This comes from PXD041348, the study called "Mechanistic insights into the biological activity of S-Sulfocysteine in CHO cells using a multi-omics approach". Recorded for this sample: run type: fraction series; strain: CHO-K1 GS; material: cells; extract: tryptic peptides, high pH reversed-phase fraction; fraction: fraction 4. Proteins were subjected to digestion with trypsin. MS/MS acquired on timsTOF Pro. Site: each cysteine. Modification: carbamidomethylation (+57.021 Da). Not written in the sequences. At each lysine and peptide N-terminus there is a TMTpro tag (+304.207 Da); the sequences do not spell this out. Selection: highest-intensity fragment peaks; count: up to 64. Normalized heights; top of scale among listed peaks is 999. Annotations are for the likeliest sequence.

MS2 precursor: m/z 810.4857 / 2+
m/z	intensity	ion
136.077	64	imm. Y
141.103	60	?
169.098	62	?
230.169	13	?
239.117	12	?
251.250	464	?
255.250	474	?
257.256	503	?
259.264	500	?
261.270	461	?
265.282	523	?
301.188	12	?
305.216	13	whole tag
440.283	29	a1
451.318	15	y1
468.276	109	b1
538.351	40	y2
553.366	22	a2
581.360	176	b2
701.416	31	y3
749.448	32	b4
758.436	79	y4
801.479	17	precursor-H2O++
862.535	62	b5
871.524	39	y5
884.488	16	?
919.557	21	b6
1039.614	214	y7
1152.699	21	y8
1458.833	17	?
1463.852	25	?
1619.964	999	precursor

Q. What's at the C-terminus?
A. K, that is, lysine.

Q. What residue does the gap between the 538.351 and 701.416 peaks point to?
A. They sit 163.065 apart, and that matches tyrosine (Y) (residue mass 163.063).

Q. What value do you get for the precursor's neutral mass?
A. The m/z less the proton mass (1.00728), all multiplied by 2, is 1618.957 Da.

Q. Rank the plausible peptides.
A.
- YLPALGYSK (99%)

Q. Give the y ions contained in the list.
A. y1, y2, y3, y4, y5, y7 and y8.